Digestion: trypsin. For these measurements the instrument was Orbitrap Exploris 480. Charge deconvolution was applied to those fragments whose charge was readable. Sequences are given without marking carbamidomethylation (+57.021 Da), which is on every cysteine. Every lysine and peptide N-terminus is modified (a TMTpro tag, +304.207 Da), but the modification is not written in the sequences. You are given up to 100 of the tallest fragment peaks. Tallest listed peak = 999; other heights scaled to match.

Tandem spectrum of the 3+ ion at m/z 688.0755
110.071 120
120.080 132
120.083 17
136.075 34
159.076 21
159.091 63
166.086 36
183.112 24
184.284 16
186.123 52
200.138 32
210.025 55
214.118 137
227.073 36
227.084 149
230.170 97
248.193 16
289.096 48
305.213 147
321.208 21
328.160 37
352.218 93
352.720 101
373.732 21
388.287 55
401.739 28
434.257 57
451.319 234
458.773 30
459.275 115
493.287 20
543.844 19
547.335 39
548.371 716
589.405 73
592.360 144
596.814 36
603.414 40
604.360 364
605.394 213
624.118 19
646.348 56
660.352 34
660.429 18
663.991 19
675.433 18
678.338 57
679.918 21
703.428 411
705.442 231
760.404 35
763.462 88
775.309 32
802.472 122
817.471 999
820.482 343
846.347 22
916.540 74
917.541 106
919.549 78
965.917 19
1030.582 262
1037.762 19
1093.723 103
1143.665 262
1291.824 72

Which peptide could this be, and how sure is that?
ELGVNVNLVGGTGPK (confidence 99%)

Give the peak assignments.
y1 +K 451.319, y2 +P 548.371, y3 +G 605.394, y5 +GT 763.462, y6 +G 820.482, y7 +V 919.549, b1 +E 434.257, b2 +L 547.335, b3 +G 604.360, b4 +V 703.428, b5 +N 817.471, b6 +V 916.540, b7 +N 1030.582, b8 +L 1143.665, y6-H2O 802.472, y6-H2O++ 401.739, a4 675.433, int GT 159.076, int VN-CO 186.123, int VN 214.118, int NVN 328.160, tag ion 305.213

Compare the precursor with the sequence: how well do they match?
Theoretical m/z 688.0766; mass error -1.6 ppm.

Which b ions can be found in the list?
b1, b2, b3, b4, b5, b6, b7 and b8.